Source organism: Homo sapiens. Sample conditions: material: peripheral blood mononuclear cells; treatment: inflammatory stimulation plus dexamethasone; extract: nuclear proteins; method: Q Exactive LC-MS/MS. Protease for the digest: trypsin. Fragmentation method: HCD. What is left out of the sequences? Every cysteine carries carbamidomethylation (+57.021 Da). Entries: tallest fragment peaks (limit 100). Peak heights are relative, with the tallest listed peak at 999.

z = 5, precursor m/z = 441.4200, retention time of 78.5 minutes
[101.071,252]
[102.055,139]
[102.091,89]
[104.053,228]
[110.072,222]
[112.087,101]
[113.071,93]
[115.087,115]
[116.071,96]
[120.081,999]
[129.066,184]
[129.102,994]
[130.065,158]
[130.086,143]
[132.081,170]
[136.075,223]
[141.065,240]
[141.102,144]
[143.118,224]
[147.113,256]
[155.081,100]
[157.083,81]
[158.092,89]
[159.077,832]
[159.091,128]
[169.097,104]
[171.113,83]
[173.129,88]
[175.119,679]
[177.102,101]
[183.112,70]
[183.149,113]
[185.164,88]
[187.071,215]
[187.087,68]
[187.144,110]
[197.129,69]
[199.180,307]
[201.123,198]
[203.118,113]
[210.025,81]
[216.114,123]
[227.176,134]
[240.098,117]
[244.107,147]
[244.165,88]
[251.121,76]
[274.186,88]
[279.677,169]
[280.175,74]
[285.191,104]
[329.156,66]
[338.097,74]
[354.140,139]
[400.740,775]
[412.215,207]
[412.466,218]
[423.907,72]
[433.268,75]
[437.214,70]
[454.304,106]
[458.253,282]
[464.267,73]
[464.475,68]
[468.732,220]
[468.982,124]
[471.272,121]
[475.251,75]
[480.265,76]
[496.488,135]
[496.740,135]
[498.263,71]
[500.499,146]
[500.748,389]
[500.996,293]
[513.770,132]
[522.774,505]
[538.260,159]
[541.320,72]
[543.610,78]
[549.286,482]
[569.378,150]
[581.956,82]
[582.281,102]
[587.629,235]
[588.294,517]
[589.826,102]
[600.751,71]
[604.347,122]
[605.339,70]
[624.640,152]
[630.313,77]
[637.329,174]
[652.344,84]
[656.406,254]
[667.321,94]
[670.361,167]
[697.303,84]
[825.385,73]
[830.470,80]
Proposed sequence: DAQQDARDKMEDIERQVR (highly likely)
Mods: none
Formula: C87H147N31O34S
Precursor error: +8.6 ppm
Explained intensity: 34%
Bond coverage: 12 of 17
Protein: Structural maintenance of chromosomes protein 3 (SMC3, Q9UQE7)
Location: 258-275
Taxon: Homo sapiens
Neutral mass: 2202.064 Da
Fragment ions: 101.07 -> Imm-Q | 102.06 -> Imm-E | 104.05 -> Imm-M | 112.09 -> Imm-R-NH3 | 158.09 -> y1-NH3 | 159.08 -> a2 | 175.12 -> y1 | 187.07 -> b2 | 274.19 -> y2 | 279.68 -> y4 2+ | 400.74 -> y6 2+ | 458.25 -> y7 2+ | 513.77 -> y8-H2O 2+ | 522.77 -> y8 2+ | 541.32 -> y4-NH3 | 549.29 -> y13 3+ | 587.63 -> y14 3+ | 588.29 -> y9 2+ | 630.31 -> y15 3+ | 652.34 -> y10 2+ | 670.36 -> y5-NH3